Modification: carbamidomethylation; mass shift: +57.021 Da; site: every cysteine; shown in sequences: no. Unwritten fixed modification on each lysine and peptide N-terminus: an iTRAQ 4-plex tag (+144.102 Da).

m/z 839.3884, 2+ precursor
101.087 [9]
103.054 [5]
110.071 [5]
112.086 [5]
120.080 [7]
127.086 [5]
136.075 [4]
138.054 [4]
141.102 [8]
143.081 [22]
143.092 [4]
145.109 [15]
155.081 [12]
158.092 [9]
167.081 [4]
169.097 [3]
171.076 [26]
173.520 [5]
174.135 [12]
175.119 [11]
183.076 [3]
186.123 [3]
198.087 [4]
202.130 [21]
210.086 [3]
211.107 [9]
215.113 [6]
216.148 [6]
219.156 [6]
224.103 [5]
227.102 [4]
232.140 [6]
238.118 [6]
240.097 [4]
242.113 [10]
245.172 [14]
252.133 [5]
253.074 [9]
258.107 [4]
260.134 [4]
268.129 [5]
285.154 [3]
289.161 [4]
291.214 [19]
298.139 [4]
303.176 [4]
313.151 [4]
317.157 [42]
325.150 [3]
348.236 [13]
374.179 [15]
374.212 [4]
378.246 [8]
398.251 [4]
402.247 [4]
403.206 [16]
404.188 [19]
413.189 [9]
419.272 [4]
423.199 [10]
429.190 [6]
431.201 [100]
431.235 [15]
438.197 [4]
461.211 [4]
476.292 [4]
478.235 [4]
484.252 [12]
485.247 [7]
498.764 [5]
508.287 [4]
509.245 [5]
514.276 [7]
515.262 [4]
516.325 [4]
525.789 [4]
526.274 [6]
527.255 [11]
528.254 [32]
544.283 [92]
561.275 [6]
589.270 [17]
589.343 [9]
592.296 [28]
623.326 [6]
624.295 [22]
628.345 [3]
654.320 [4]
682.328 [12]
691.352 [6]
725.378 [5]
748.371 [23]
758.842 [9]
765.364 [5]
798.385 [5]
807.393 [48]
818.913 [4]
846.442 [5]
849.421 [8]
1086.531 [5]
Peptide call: GDGGPPGM(+15.99)TGFP(+15.99)GAAGR, 70%; or GDGGPP(+15.99)GMTGFP(+15.99)GAAGR, 20%
Positional isomers that this scan does not fully resolve.
Protein match: Collagen alpha-2(I) chain (COL1A2, P08123)
Protein positions: 778-794
Taxon: Homo sapiens
Neutral mass: 1676.762 Da
Annotation, assuming the first: 431.201 b_4, 544.283 y_6, 807.393 prec-CH4SO(2+), 317.157 b_2, 528.254 b_5, 592.296 y_13-CH4SO(2+), 171.076 internal P(+15.99)G, 748.371 y_8, 624.295 y_13(2+), 143.081 internal AA, 202.130 b_1, 403.206 a_4, 145.109 intact tag, 374.179 b_3, 431.235 y_5, 155.081 internal GP, 174.135 a_1, 682.328 b_7, 527.255 y_6-NH3, 175.119 y_1, 242.113 internal P(+15.99)GA, 413.189 b_4-H2O, 158.092 y_1-NH3, 849.421 y_9, 120.080 imm(F), 691.352 y_7, 232.140 y_2, 215.113 y_2-NH3, 765.364 b_8-CH4SO, 127.086 internal GP-CO, 252.133 internal GPP, 1086.531 y_12-CH4SO, 112.086 imm(R-NH3), 313.151 internal P(+15.99)GAA, 289.161 a_2, 303.176 y_3, 374.212 y_4

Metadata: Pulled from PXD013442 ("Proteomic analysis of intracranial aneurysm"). Species: Homo sapiens. The digest was prepared with trypsin. The instrument in this experiment was LTQ Orbitrap; ions were fragmented by HCD.